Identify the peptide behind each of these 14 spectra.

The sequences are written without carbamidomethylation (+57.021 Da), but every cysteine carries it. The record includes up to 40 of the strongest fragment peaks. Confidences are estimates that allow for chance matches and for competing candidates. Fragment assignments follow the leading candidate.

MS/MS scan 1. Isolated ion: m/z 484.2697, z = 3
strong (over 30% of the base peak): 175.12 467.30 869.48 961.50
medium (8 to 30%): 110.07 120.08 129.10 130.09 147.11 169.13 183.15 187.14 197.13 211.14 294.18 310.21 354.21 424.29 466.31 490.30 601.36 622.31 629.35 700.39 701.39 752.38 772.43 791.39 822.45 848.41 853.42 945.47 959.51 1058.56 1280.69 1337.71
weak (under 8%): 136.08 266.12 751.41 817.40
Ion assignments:
147.11	y1
294.18	y2
197.13	y3++
490.30	y4
751.41	y6
822.45	y7
959.51	y8
1280.69	y11
1337.71	y12
629.35	b6
700.39	b7
961.50	b9
1058.56	b10
129.10	y1-H2O
130.09	y1-NH3
601.36	a6
266.12	internal-GHA
110.07	imm. H
120.08	imm. F
Possible identities:
1. IGHALHAFNPVFK (prob. 0.99)
Observed mass: 1449.787 Da | Order taken from the database: H3-L5, F8-N9

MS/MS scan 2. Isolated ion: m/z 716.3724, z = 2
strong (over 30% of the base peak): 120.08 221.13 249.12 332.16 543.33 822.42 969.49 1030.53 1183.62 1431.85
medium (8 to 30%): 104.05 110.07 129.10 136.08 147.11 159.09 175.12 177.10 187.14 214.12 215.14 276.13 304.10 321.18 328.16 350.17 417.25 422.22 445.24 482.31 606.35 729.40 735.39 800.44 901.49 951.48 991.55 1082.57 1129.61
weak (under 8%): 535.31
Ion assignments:
147.11	y1
321.18	y3
422.22	y4
535.31	y5
606.35	y6
735.39	y7
822.42	y8
969.49	y9
1082.57	y10
1183.62	y11
249.12	b2
350.17	b3
129.10	y1-H2O
951.48	y9-H2O
332.16	b3-H2O
445.24	b4-H2O
221.13	a2
187.14	internal-TL-CO
215.14	internal-TL
120.08	imm. F
Possible identities:
1. TFTLFSEALTSSK (prob. 0.99)
Observed mass: 1430.730 Da | Order taken from the database: T1-F2

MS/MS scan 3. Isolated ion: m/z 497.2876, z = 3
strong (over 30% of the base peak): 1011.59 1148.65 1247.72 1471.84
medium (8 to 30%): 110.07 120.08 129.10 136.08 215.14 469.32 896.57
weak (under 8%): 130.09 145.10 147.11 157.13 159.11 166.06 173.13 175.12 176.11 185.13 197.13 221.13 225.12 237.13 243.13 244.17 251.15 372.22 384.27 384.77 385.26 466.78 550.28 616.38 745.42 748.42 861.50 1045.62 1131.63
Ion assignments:
175.12	y1
385.26	y3
896.57	y7
1011.59	y8
1148.65	y9
1247.72	y10
243.13	b2
1131.63	y9-NH3
225.12	b2-H2O
215.14	a2
237.13	internal-VH
110.07	imm. H
Possible identities:
1. ELVHDELLRPIR (prob. 0.99)
Observed mass: 1488.841 Da | Order taken from the database: E1-L2, E6-R9, P10-I11

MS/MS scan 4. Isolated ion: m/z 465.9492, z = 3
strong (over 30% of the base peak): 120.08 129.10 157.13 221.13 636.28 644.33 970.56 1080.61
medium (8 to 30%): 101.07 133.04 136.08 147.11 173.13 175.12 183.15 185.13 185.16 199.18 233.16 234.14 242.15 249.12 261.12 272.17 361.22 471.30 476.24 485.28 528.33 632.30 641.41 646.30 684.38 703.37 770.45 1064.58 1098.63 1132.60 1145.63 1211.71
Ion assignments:
175.12	y1
272.17	y2
528.33	y4
641.41	y5
770.45	y6
970.56	y8
1098.63	y9
1211.71	y10
185.13	b2
1080.61	y9-H2O
157.13	a2
101.07	imm. Q
Possible identities:
1. ALIQSIELQKPR (prob. 0.99)
Observed mass: 1394.826 Da | Order taken from the database: A1-L2, S5-I6, Q9-K10

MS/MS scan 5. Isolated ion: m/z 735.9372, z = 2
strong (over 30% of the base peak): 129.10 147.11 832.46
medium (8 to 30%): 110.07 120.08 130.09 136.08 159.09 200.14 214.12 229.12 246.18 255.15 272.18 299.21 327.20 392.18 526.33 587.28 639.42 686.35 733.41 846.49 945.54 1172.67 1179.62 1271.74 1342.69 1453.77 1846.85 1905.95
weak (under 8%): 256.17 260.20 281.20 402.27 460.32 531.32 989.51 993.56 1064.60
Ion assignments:
147.11	y1
246.18	y2
402.27	y4
531.32	y5
832.46	y8
945.54	y9
1172.67	y11
1271.74	y12
200.14	b2
299.21	b3
526.33	b5
639.42	b6
129.10	y1-H2O
130.09	y1-NH3
281.20	b3-H2O
214.12	internal-VN
256.17	internal-GVV
327.20	internal-VNI
587.28	internal-PGFEGV
120.08	imm. F
Possible identities:
1. AKVNIIPGFEGVVK (prob. 0.99)
Observed mass: 1469.860 Da | Order taken from the database: A1-K2, N4-I5, P7-F9, G11-V12

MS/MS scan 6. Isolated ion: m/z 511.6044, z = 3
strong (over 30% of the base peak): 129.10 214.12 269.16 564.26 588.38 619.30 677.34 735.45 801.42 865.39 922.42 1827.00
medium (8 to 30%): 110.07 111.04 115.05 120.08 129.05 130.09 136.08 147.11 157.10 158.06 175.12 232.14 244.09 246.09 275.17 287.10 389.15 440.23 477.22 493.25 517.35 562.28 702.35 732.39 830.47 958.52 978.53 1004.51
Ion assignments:
147.11	y1
275.17	y2
562.28	y5
619.30	y6
732.39	y7
702.35	b6
801.42	b7
129.10	y1-H2O
130.09	y1-NH3
Possible identities:
1. LKEAMEVIGSAEQK (prob. 0.90)
Observed mass: 1531.791 Da | Order taken from the database: L1-E6, S10-E12

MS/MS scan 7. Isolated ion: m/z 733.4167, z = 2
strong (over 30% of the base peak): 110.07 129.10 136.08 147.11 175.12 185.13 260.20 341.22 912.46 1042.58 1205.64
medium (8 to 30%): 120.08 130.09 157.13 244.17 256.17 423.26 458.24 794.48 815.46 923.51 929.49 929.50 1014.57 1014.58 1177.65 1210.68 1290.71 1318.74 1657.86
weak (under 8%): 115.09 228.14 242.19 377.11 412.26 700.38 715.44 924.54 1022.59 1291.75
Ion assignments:
147.11	y1
244.17	y2
341.22	y3
412.26	y4
794.48	y8
923.51	y9
1022.59	y10
185.13	b2
256.17	b3
129.10	y1-H2O
130.09	y1-NH3
157.13	a2
Possible identities:
1. ALASTVEPTALAPPK (prob. 0.99)
Observed mass: 1464.819 Da | Order taken from the database: A1-L2, S4-T5, P8-L11
Another precursor seems to contribute: INRFQGVNLYIK, charge 2, m/z 732.92; its peaks: b2 228.14, y2 260.20, y3 423.26, b7 815.46, b8 929.50, b9 1042.58, b10 1205.64

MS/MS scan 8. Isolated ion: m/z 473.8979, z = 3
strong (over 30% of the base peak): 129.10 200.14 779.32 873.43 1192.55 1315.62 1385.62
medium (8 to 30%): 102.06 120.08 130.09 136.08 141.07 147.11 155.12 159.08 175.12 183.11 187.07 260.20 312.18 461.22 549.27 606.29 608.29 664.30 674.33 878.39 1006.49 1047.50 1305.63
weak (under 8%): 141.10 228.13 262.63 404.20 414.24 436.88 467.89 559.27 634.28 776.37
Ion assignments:
147.11	y1
260.20	y2
549.27	y4
664.30	y5
779.32	y6
878.39	y7
1006.49	y8
1192.55	y10
1305.63	y11
228.13	b2
129.10	y1-H2O
130.09	y1-NH3
559.27	y9-H2O++
312.18	b6-H2O++
200.14	a2
467.89	parent-H2O+++
414.24	internal-GEKV
102.06	imm. E
Possible identities:
1. NLGEKVDDCELK (prob. 0.99)
Observed mass: 1418.672 Da | Order taken from the database: G3-E4, C9-E10

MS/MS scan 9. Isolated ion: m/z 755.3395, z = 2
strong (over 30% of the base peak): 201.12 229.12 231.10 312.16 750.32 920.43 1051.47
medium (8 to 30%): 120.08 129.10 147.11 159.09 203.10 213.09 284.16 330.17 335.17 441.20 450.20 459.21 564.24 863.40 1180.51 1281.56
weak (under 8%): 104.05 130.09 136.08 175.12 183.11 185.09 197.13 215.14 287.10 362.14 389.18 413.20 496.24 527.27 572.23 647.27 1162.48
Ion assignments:
147.11	y1
335.17	y3
450.20	y4
564.24	y5
750.32	y6
863.40	y7
920.43	y8
1051.47	y9
1180.51	y10
1281.56	y11
229.12	b2
330.17	b3
459.21	b4
647.27	b6
129.10	y1-H2O
130.09	y1-NH3
312.16	b3-H2O
441.20	b4-H2O
572.23	b5-H2O
201.12	a2
197.13	internal-LT-H2O
203.10	internal-TE-CO
213.09	internal-TE-H2O
215.14	internal-LT
231.10	internal-TE
287.10	internal-NDG
362.14	internal-TEM
104.05	imm. M
159.09	imm. W
Possible identities:
1. DLTEMGLWNDGMK (prob. 0.99)
Observed mass: 1508.664 Da | Order taken from the database: D1-L2, G11-M12

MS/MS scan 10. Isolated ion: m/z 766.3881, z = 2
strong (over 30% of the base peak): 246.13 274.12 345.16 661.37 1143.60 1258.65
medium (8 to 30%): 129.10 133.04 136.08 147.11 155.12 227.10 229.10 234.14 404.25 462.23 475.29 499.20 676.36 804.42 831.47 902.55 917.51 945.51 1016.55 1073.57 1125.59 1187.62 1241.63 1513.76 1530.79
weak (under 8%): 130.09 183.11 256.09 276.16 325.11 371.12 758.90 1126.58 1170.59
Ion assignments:
147.11	y1
234.14	y2
404.25	y4
475.29	y5
661.37	y6
831.47	y8
945.51	y9
1016.55	y10
1073.57	y11
1187.62	y12
1258.65	y13
274.12	b2
345.16	b3
129.10	y1-H2O
130.09	y1-NH3
1170.59	y12-NH3
1241.63	y13-NH3
499.20	b5-NH3
133.04	a1
246.13	a2
Possible identities:
1. CLANGANGIWAGLSK (prob. 0.99)
Observed mass: 1530.762 Da | Order taken from the database: C1-L2, G8-I9, G12-L13

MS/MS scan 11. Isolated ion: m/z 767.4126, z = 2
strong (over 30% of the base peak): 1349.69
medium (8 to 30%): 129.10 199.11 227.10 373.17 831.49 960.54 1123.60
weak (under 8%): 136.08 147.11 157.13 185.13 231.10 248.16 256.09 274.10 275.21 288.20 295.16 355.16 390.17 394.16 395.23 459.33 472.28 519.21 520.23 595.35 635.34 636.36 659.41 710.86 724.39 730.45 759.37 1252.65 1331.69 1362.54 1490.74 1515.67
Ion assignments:
147.11	y1
275.21	y2
459.33	y4
659.41	y6
730.45	y7
831.49	y8
960.54	y9
1123.60	y10
1252.65	y11
1349.69	y12
185.13	b2
129.10	y1-H2O
1331.69	y12-H2O
157.13	a2
199.11	internal-PE-CO
227.10	internal-PE
231.10	internal-ET
373.17	internal-ETAA
390.17	internal-PEY
394.16	internal-YET
519.21	internal-PEYE
136.08	imm. Y
Possible identities:
1. LAPEYETAAEALKK (prob. 0.99)
Observed mass: 1532.811 Da | Order taken from the database: L1-A2, A9-E10, A11-L12

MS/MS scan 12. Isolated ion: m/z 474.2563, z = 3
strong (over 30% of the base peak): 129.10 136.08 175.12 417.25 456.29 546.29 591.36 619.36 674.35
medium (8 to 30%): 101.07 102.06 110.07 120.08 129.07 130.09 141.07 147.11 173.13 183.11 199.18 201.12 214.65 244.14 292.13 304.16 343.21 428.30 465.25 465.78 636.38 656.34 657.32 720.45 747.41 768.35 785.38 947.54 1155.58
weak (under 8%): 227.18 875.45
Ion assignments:
175.12	y1
304.16	y2
417.25	y3
546.29	y4
674.35	y5
244.14	b2
343.21	b3
456.29	b4
619.36	b5
747.41	b6
656.34	y5-H2O
657.32	y5-NH3
785.38	y6-NH3
428.30	a4
591.36	a5
292.13	internal-YQ
101.07	imm. Q
102.06	imm. E
136.08	imm. Y
Possible identities:
1. SRVIYQQEIER (prob. 0.99)
Observed mass: 1419.747 Da | Order taken from the database: S1-R2

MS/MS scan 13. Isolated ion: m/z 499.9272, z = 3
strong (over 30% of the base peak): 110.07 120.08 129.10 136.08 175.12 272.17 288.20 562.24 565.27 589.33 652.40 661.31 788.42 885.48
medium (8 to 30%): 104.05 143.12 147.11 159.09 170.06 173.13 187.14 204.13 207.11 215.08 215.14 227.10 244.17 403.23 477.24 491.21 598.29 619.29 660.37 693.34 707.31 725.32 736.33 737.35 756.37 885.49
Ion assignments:
175.12	y1
403.23	y3
589.33	y5
660.37	y6
725.32	b7
707.31	b7-H2O
110.07	imm. H
Possible identities:
1. SHANVESLASVIDR (prob. 0.90)
Observed mass: 1496.760 Da | Order taken from the database: S1-S7, S10-V11, I12-D13

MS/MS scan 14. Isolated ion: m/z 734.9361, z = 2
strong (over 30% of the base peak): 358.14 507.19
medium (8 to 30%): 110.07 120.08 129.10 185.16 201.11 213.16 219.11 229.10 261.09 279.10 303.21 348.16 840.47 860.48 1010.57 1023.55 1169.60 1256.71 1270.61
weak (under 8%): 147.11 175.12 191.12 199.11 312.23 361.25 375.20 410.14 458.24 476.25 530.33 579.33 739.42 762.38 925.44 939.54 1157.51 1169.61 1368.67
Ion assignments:
147.11	y1
303.21	y2
739.42	y6
840.47	y7
939.54	y8
1010.57	y9
579.33	y10++
1256.71	y11
213.16	b2
312.23	b3
530.33	b5
129.10	y1-H2O
185.16	a2
110.07	imm. H
120.08	imm. F
Possible identities:
1. IVVFAVTHALDRK (prob. 0.99)
Observed mass: 1467.858 Da | Order taken from the database: I1-V2, H8-D11

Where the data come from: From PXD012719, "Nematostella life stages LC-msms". Biological source: Nematostella vectensis. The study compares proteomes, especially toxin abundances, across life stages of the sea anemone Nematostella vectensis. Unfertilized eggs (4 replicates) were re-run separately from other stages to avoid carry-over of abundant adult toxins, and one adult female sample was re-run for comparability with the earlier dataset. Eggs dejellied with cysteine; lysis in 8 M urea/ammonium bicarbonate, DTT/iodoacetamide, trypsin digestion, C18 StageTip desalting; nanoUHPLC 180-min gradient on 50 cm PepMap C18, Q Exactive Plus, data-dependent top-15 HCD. The enzyme used for digestion was trypsin. Charge deconvolution was applied to those fragments whose charge was readable.